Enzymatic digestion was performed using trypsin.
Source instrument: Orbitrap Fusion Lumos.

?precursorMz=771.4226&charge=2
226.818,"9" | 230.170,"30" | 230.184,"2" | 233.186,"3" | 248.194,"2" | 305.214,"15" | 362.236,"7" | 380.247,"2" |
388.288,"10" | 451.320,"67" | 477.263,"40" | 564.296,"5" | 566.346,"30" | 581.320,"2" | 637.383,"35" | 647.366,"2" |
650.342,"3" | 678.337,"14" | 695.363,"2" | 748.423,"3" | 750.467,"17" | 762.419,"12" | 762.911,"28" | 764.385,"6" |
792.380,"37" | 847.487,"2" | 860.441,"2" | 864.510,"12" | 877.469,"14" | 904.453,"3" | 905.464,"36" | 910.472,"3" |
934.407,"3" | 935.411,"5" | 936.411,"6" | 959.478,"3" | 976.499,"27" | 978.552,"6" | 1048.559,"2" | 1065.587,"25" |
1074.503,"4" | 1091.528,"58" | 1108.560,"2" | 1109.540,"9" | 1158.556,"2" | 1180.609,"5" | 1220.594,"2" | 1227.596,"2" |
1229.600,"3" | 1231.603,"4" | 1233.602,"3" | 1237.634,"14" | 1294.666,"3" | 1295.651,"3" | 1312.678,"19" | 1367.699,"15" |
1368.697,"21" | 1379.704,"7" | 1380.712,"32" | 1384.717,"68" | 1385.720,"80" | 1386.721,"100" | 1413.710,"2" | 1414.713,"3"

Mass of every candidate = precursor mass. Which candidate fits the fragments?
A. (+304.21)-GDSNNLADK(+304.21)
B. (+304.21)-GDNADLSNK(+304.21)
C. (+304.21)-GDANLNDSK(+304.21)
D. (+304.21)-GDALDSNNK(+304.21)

The answer is (+304.21)-GDSNNLADK(+304.21), option A.

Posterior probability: 0.99
Interpreted peaks:
y(1) 451.320
b(8) 1091.528
b(2) 477.263
b(5) 792.380
b(6) 905.464
y(3) 637.383
y(2) 566.346
precursor-17^2 762.911
b(7) 976.499
y(7) 1065.587
y(4) 750.467
tag ion 305.214
a(6) 877.469
b(4) 678.337
precursor-18^2 762.419
y(5) 864.510
b(1) 362.236
a(5) 764.385
y(6) 978.552
b(3) 564.296
y(8) 1180.609
b(8)-17 1074.503
a(4) 650.342
b(7)-17 959.478
y(7)-17 1048.559
y(5)-17 847.487